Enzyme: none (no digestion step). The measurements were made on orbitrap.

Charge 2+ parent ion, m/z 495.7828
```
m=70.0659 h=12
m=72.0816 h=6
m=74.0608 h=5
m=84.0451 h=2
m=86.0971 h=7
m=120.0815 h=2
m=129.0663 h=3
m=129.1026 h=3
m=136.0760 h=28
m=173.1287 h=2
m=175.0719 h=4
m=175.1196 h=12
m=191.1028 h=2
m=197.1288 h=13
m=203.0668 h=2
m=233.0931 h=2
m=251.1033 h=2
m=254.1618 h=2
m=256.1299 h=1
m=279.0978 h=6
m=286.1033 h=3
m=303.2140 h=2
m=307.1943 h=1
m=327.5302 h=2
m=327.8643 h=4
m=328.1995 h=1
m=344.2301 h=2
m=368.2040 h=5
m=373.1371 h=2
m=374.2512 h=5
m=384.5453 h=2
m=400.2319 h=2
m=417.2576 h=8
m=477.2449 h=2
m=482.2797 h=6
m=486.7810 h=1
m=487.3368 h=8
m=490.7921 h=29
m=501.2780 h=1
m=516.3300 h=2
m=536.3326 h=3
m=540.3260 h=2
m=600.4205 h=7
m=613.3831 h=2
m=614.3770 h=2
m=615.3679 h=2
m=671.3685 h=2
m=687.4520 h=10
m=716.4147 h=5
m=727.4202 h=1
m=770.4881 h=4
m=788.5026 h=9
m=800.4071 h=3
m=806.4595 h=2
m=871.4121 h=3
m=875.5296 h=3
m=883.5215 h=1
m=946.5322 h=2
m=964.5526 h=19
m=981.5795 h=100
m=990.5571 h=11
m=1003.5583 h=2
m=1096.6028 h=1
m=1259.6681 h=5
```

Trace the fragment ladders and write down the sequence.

The precursor sits at m/z 495.7828 with charge 2+, so the neutral mass is 989.551 Da.

y ions in order from the C-terminus, measured from water plus a proton (19.018):
y1 175.1196: +156.1018 = R
y2 303.2140: +128.0944 = K
y3 374.2512: +71.0372 = A
y4 487.3368: +113.0856 = L/I
y5 600.4205: +113.0837 = L/I
y6 687.4520: +87.0315 = S
y7 788.5026: +101.0506 = T
y8 875.5296: +87.0270 = S
Spacing between the final y ion and MH+: 115.03 = D

The peptide that matches is DSTSLLAKR, with a calculated mass of 989.551 Da. The masses do not tell L from I, so that choice is not read from the ladders.

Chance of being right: 99%
What each peak is:
74.06	imm. T
86.10	imm. L/I
175.07	a2+
175.12	y1+
203.07	b2+
286.10	b3-H2O+
303.21	y2+
344.23	y6++
373.14	b4-H2O+
374.25	y3+
486.78	prec-H2O++
487.34	y4+
600.42	y5+
687.45	y6+
770.49	y7-H2O+
788.50	y7+
875.53	y8+
990.56	prec+